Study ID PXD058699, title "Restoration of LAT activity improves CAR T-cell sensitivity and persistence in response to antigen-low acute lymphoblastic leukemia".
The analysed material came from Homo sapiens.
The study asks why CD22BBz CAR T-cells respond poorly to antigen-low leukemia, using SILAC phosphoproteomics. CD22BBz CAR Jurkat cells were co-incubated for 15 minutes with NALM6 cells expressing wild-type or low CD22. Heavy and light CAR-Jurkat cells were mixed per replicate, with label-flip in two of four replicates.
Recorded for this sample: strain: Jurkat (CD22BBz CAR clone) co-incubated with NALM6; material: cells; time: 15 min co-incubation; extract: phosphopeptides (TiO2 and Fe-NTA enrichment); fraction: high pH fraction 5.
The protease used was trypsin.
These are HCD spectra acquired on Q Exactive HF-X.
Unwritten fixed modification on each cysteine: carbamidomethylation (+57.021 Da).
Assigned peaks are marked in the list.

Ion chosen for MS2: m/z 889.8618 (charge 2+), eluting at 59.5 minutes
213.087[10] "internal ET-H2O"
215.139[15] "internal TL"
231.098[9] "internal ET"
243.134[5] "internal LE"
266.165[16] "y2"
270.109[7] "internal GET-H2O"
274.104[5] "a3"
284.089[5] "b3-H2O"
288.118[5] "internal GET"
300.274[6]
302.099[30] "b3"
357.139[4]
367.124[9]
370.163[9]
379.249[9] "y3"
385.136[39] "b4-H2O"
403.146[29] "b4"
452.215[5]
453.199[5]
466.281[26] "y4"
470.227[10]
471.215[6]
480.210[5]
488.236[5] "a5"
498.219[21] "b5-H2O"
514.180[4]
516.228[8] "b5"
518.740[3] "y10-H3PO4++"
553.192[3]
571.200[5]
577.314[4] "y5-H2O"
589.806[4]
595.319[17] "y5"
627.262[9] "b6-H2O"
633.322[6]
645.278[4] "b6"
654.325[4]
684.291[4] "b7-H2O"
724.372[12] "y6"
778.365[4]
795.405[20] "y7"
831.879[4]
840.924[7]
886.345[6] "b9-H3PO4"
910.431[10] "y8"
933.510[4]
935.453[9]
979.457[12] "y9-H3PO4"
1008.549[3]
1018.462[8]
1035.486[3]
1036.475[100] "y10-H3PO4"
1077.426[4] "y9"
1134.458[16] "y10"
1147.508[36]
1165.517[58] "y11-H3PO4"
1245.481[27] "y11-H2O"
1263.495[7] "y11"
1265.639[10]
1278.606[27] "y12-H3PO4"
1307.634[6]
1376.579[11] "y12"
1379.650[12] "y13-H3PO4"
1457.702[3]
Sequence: DGETLEGS[Phospho]DAEESLDK[Label:2H(4)]
Confidence: 99%
Competing matches: none in contention
Molecular formula: C67H104[2H]4N17O37P | Calculated monoisotopic mass: 1777.7081 Da | Mass error: +0.5 ppm | Matched intensity: 77% | Backbone bonds with an ion: 12 of 15 | Protein match: Chromodomain-helicase-DNA-binding protein 7 (CHD7, Q9P2D1) | Location: 2949-2964 | Neutral mass: 1777.709 Da | Order not shown by the fragments: D1-E3, D15-K16